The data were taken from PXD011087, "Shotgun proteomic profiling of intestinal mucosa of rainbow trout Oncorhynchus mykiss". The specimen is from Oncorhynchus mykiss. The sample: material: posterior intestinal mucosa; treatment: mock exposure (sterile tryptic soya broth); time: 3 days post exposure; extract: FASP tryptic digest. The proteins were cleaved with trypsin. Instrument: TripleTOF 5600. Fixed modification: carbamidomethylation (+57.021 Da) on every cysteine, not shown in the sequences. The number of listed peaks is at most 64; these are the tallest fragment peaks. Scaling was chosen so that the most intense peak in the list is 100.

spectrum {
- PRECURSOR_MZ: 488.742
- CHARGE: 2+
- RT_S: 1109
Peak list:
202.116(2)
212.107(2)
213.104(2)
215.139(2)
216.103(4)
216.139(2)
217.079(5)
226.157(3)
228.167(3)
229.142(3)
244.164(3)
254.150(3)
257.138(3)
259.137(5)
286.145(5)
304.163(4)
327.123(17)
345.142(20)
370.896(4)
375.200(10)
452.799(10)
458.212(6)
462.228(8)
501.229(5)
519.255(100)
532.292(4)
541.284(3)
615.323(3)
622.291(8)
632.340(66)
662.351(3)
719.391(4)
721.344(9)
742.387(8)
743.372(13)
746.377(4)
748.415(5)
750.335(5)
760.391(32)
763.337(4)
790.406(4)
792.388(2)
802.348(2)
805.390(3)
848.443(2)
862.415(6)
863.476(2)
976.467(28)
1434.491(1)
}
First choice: DTQLGSAER
Confidence in the match: highly likely, 90%
Alternative assignments: none
Precursor neutral mass: 975.469 Da
Order taken from the database: D1-T2
Annotation:
- b2, 217.08
- y2, 304.16
- b3, 345.14
- y3, 375.20
- y4, 462.23
- y5, 519.26
- y6, 632.34
- y7-H2O, 742.39
- y7-NH3, 743.37
- y7, 760.39
- b8, 802.35
- p, 976.47